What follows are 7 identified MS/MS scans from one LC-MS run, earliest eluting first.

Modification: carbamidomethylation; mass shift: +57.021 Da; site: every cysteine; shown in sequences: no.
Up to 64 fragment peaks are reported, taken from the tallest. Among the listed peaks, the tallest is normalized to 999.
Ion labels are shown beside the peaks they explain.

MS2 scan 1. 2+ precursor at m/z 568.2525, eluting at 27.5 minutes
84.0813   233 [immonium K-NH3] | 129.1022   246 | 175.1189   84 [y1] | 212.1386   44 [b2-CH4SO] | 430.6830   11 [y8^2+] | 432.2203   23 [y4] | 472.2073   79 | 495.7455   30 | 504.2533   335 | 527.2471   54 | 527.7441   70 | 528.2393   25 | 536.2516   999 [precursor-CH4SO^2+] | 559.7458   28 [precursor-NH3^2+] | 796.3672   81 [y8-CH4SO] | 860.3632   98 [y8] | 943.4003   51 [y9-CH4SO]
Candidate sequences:
1) KM(+15.99)SGHM(+15.99)GAER, probability 0.90

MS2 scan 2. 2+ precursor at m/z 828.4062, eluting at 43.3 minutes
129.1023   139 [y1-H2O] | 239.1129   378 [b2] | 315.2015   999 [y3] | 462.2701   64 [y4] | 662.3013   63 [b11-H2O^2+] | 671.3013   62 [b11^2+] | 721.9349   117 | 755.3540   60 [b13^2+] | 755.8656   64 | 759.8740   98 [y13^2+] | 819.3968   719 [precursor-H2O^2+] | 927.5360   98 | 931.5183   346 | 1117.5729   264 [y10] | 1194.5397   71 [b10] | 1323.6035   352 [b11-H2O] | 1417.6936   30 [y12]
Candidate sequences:
1) HTYHGGHFEKFPAK, probability 0.90

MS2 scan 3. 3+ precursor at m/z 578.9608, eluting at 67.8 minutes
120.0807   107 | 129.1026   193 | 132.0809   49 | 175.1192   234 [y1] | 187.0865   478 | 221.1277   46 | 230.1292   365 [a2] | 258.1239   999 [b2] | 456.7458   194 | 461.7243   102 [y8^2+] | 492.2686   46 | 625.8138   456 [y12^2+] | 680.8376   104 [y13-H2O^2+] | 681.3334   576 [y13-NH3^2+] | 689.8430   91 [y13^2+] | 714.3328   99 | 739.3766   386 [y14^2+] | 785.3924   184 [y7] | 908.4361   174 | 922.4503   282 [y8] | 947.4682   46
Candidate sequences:
1) AWVQGTAVHAHVSTDR, probability 0.90

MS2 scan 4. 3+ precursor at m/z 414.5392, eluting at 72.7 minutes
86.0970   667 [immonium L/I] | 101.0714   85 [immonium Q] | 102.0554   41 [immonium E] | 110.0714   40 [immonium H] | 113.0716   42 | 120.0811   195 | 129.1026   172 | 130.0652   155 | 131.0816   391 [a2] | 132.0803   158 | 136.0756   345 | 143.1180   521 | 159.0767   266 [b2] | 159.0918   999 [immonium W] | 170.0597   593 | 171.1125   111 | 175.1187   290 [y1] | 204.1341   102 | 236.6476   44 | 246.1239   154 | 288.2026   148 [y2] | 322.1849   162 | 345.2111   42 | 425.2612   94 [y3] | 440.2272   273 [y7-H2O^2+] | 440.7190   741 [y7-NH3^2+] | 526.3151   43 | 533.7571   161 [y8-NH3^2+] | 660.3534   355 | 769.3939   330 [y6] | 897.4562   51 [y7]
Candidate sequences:
1) ASWQNETHLR, probability 0.99

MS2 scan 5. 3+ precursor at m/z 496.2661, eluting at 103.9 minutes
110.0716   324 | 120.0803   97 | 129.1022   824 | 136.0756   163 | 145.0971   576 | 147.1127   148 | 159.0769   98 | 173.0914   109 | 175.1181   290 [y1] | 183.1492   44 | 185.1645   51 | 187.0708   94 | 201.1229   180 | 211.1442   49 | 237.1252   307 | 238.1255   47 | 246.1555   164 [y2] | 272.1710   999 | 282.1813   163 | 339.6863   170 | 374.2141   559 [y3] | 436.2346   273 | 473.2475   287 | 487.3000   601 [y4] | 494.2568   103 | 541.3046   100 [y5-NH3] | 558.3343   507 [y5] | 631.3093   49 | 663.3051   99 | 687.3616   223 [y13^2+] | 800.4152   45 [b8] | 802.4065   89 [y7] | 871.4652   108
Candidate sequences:
1) LGDKASLDEALQAR, probability 0.99

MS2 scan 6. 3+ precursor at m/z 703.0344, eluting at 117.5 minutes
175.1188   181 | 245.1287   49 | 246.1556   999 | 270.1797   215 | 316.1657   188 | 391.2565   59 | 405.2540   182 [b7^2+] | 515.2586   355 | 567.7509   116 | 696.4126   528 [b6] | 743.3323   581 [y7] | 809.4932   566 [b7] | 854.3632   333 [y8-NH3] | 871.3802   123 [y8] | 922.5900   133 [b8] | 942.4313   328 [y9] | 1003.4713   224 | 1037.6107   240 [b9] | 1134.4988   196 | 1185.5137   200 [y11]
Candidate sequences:
1) IRQLANLLDQAQGSDEHAK, probability 0.90

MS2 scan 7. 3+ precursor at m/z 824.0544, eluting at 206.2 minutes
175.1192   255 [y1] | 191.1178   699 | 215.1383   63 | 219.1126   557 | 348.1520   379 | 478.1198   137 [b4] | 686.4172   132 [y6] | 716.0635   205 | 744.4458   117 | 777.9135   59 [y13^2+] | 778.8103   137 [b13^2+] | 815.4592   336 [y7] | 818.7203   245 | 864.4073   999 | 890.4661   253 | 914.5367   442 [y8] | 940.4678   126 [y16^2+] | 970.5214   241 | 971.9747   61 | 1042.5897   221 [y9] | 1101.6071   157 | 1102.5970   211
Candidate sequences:
1) CDSDITHSPMFHQVEGLLIDR, probability 0.90

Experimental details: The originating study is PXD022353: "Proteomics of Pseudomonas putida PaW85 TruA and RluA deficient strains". Sample organism: Pseudomonas putida KT2440. Sample details: strain: PaW85 (KT2440 isogenic); material: whole cells; genotype: wild type; medium: M9 glucose + casamino acids; time: mid-log phase. For digestion, trypsin was used. The mass spectrometer was LTQ Orbitrap XL.